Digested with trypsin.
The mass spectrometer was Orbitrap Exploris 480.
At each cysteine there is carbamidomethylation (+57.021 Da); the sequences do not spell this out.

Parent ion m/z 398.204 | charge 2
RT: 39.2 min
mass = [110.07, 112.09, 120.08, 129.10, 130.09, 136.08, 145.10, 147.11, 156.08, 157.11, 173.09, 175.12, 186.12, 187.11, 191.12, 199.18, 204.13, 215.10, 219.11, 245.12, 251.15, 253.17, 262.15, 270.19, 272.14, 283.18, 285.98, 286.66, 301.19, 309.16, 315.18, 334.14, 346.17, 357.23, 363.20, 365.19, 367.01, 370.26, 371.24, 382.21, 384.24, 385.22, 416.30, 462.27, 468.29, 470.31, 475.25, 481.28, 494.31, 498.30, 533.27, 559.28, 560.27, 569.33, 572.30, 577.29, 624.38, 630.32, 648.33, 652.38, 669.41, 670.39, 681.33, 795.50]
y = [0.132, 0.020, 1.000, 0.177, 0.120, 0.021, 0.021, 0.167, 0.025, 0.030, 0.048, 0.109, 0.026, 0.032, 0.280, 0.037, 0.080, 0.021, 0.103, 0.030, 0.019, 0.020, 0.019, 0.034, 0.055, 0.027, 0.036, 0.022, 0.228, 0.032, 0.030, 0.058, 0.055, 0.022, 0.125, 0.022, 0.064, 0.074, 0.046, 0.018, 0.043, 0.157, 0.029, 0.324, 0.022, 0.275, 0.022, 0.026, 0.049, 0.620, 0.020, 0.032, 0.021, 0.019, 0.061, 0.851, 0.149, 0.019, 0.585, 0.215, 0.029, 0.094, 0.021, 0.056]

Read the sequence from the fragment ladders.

From precursor m/z 398.204 and charge 2+, the neutral mass comes to 794.393 Da.

y ions: C-terminus first, starting mass water plus a proton (19.018):
y1 175.12: +156.10 = R
y2 262.15: +87.03 = S
y3 363.20: +101.05 = T
y4 462.27: +99.07 = V
y5 577.29: +115.02 = D
y6 648.33: +71.04 = A
Gap between the last y ion and the whole peptide (MH+): 147.07 = F

b ladder (N-terminus first), start = proton (1.007):
b2 219.11: +218.10 = a gap (could be A + F, in either order)
b3 334.14: +115.03 = D

Peptide matched to the spectrum: FADVTSR, computed mass 794.392 Da.

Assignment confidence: 99%
Fragment matches: Imm-F (120.08), y5+ (577.29), y6+ (648.33), y4+ (462.27), a2+ (191.12), y3+ (363.20), y1+ (175.12), b2+ (219.11), b3+ (334.14), y3-NH3+ (346.17), int DV-CO (187.11), y5-H2O+ (559.28), y1-H2O+ (157.11), y2-NH3+ (245.12), y5-NH3+ (560.27), int DV (215.10), Imm-R-NH3 (112.09), y6-H2O+ (630.32), y2+ (262.15)